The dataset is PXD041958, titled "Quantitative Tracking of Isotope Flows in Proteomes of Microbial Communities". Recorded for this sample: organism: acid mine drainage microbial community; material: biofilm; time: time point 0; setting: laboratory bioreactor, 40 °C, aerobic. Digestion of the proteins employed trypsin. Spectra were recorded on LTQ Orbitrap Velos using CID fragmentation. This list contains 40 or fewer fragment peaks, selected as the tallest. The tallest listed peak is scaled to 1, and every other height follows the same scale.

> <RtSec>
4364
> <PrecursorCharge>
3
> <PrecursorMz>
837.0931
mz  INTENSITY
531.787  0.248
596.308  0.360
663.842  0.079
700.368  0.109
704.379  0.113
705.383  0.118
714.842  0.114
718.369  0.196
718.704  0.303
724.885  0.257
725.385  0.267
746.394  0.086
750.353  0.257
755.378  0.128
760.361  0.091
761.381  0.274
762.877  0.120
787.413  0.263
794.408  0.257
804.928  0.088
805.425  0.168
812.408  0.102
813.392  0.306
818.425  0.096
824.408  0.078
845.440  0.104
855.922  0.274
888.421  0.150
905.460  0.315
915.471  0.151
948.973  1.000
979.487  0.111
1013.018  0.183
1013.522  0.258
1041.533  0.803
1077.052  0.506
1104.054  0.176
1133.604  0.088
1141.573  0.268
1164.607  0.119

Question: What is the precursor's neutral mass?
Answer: 2508.257 Da; that is (m/z − 1.00728) times 3.

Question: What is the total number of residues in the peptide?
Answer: The peptide has 24 residues.

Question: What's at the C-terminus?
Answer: Arginine, i.e. R.

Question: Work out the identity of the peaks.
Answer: 948.973: y17²⁺; 1041.533: y19²⁺; 1077.052: y20²⁺; 596.308: y10²⁺; 905.460: y16²⁺; 855.922: y15²⁺; 761.381: y21³⁺; 1141.573: y21²⁺; 1013.522: y18²⁺ isotope; 794.408: y22³⁺; 531.787: y9²⁺; 1013.018: y18²⁺; 1104.054: b21²⁺; 805.425: y7; 762.877: y13²⁺; 700.368: b8; 812.408: y14²⁺

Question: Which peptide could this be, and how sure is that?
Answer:
* GAVEAGKSVSVFADETRPYLQ(+0.98)GAR, probability 95%